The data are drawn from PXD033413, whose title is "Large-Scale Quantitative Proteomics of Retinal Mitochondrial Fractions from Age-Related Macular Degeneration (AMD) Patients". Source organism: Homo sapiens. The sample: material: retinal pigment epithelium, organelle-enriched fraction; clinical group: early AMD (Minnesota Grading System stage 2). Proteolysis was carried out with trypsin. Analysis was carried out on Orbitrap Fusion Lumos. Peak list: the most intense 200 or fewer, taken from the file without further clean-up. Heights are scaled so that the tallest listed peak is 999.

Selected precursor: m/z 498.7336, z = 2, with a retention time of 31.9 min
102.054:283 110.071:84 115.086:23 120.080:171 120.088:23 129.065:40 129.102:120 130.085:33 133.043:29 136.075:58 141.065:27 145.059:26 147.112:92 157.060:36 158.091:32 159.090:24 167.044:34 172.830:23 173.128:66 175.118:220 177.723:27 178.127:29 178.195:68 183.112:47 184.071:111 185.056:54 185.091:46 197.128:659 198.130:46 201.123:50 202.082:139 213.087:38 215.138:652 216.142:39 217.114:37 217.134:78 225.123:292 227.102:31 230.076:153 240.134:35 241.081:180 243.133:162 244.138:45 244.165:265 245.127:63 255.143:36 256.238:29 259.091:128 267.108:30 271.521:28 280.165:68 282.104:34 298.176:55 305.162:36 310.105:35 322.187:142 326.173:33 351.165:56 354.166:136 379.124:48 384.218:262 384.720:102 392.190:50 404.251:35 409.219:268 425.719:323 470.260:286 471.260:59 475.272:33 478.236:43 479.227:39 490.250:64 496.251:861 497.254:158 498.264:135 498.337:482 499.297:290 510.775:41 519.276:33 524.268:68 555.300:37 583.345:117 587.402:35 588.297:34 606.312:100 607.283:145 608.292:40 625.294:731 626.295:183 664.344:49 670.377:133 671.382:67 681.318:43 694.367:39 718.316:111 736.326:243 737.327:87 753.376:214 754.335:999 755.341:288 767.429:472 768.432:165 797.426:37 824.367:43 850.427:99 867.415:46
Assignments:
102.05 a1
120.08 immonium F
158.09 y1-17
175.12 y1
215.14 a2
216.14 a2 13C
225.12 b2-18
241.08 EE-18 internal
243.13 b2
244.14 b2 13C
259.09 EE internal
305.16 y2-17
322.19 y2
354.17 b3-18
392.19 y3-17
409.22 y3
478.24 y4-18
479.23 y4-17
496.25 y4
497.25 y4 13C
607.28 y5-18
608.29 y5-18 13C
625.29 y5
626.30 y5 13C
736.33 y6-18
737.33 y6-18 13C
754.34 y6
755.34 y6 13C
867.42 y7
Possible sequences: {"ELEESSFR": "99%"}
Modifications: none
Molecular formula: C42H65N11O17
Explained intensity: 48%
Bonds covered: 7 of 7
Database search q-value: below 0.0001
Stretches of unproven order: none
Apparently also in the isolation window: FPFSDKEK (2+, m/z 499.25): y1 147.11, b2 245.13, y3 404.25, y4 519.28, y5 606.31, y6 753.38, y7 850.43